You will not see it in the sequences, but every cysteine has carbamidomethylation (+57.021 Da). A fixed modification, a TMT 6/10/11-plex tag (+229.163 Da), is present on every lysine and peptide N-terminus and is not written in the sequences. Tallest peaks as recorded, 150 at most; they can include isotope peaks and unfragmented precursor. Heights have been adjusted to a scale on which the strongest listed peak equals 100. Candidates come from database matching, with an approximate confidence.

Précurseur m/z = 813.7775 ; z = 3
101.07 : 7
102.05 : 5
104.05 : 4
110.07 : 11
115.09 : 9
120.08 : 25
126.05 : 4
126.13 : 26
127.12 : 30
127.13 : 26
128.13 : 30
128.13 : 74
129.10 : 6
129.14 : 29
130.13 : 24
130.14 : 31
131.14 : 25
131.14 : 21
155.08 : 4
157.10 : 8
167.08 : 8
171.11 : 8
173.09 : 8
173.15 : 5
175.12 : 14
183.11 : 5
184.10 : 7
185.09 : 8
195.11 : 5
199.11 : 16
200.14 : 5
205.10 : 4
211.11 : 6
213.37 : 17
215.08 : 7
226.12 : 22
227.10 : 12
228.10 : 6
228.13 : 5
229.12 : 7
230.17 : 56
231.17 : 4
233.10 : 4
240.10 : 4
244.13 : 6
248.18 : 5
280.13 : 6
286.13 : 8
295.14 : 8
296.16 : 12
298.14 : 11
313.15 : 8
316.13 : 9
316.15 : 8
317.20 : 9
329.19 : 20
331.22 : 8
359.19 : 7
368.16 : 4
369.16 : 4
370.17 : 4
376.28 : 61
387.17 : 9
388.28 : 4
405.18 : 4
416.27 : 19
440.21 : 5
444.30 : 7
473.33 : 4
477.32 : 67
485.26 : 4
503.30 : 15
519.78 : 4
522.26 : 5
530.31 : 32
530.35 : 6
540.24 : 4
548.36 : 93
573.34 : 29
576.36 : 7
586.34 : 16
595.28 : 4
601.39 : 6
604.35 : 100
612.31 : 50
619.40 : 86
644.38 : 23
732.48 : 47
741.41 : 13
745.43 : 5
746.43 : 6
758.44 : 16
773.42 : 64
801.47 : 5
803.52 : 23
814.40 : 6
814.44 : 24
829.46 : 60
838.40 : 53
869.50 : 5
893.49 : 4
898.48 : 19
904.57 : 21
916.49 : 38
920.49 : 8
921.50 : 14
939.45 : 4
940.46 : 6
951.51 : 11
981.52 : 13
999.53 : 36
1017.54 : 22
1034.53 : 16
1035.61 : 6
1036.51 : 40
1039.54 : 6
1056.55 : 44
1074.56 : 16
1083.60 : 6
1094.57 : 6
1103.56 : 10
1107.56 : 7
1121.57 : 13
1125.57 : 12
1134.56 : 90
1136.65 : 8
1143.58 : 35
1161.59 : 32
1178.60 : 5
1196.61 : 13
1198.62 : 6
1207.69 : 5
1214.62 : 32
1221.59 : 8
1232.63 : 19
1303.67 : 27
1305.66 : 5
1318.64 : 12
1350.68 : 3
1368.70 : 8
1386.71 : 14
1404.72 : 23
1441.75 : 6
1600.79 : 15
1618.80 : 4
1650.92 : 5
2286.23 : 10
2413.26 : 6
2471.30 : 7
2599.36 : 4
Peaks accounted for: 376.28 y1 +K, 477.32 y2 +T, 548.36 y3 +A, 619.40 y4 +A, 732.48 y5 +L, 803.52 y6 +A, 904.57 y7 +T, 1035.61 y8 +M, 1136.65 y9 +T, 1207.69 y10 +A, 317.20 b1 +S, 416.27 b2 +V, 503.30 b3 +S, 604.35 b4 +T, 829.46 b6 +PQ, 916.49 b7 +S, 1017.54 b8 +T, 1074.56 b9 +G, 1161.59 b10 +S, 1232.63 b11 +A, 1303.67 b12 +A, 1404.72 b13 +T, 530.35 y3-H2O, 601.39 y4-H2O, 586.34 b4-H2O, 898.48 b7-H2O, 999.53 b8-H2O, 1056.55 b9-H2O, 1143.58 b10-H2O, 1214.62 b11-H2O, 1386.71 b13-H2O, 1618.80 b15-H2O, 388.28 a2, 576.36 a4, 801.47 a6, 155.08 internal AT-H2O, 171.11 internal TP-CO, 173.09 internal AT, 199.11 internal TP, 205.10 internal TM-CO, 215.08 internal TM-H2O, 226.12 internal PQ, 233.10 internal TM, 244.13 internal AAT, 295.14 internal PQS-H2O, 313.15 internal PQS, 405.18 internal ATMT, 101.07 immonium Q, 104.05 immonium M, 230.17 whole tag, 126.13 reporter, 127.12 reporter, 127.13 reporter, 128.13 reporter, 128.13 reporter, 129.14 reporter, 130.13 reporter, 130.14 reporter, 131.14 reporter, 131.14 reporter, 231.17 whole tag iso1
Proposed peptide: SVSTPQSTGSAATMTALAATK
Est. probability: 0.99
Elemental formula: C97[13C]8H181N25[15N]2O36S
Theoretical neutral mass: 2438.3092 Da
Precursor error: +0.6 ppm
Matched intensity: 59%
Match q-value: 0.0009
Species: Homo sapiens
Precursor neutral mass: 2438.311 Da

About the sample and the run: Organism: Homo sapiens. The sample: material: esophageal biopsy; multiplexed: Barrett's esophagus, paired adjacent normal and non-Barrett's control biopsies. Digested with trypsin. The instrument was Q Exactive HF-X. The software merged each recognised isotope cluster into one peak at charge 1.